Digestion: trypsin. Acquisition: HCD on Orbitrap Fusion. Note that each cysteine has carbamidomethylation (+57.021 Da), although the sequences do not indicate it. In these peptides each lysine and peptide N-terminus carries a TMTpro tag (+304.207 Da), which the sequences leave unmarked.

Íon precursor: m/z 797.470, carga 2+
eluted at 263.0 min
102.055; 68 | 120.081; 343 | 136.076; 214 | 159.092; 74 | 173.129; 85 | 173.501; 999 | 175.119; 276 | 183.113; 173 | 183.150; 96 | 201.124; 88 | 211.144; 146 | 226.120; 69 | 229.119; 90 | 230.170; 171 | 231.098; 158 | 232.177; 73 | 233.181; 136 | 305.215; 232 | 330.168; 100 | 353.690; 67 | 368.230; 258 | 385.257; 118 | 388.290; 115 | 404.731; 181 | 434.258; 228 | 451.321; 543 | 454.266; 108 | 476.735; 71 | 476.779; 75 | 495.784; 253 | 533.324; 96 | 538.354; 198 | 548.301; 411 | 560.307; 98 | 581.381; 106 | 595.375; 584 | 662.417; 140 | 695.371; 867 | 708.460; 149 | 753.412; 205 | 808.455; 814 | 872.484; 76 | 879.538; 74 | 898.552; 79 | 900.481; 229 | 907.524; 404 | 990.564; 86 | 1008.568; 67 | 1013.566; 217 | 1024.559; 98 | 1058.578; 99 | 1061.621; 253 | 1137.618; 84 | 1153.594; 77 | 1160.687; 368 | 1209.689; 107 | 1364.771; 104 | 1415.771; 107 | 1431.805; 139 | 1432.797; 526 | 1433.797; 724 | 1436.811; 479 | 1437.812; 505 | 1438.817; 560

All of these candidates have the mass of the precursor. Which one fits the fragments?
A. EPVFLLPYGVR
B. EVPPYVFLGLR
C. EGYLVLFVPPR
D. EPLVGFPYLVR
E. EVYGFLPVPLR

The answer is E. Tally of matched b and y ions: 3 for A, 5 for B, 3 for C, 3 for D and 12 for E.

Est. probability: 0.99
Ion assignments: y10 (1160.69), Imm-F (120.08), y1 (175.12), y3-17 (368.23), y9 (1061.62), whole tag (305.22), b5 (900.48), b1 (434.26), b6 (1013.57), Imm-Y (136.08), b4 (753.41), y3 (385.26), b8 (1209.69), y5 (581.38), b2 (533.32), y8 (898.55), a5 (872.48), Imm-E (102.06)